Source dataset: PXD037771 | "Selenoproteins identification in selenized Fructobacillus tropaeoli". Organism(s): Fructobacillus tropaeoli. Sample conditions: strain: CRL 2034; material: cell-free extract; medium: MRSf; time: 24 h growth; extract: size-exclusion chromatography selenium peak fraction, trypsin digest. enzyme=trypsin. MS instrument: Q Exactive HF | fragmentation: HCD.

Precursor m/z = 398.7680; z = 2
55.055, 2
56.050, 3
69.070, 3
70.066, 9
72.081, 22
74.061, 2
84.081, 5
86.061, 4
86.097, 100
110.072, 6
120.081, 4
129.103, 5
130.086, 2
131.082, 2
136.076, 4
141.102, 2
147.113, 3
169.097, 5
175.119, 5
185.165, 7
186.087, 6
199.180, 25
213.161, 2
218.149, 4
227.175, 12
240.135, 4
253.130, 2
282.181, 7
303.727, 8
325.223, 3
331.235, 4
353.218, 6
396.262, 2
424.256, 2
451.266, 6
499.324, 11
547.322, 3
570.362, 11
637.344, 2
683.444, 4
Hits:
1. ILAPALAK	99%
Modifications: none; Elemental formula: C38H69N9O9; Calculated mass: 795.5218 Da; Share of listed intensity explained: 68%; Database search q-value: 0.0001; Source protein: ATP-dependent helicase/DNAse subunit B (AddB) (R53137_KAKDMLNK_00460, A0ABN9YMS3); Organism: Fructobacillus tropaeoli; Precursor neutral mass: 795.521 Da; Order not fixed by the main ion series: P4-A5
Peak assignments: 147.113 y1, 218.149 y2, 331.235 y3, 499.324 y5, 570.362 y6, 683.444 y7, 227.175 b2, 129.103 y1-H2O, 130.086 y1-NH3, 199.180 a2, 141.102 AP-CO internal, 169.097 AP internal, 240.135 APA internal, 282.181 LAP internal, 353.218 LAPA internal, 70.066 imm. P, 84.081 imm. K-NH3, 86.097 imm. L/I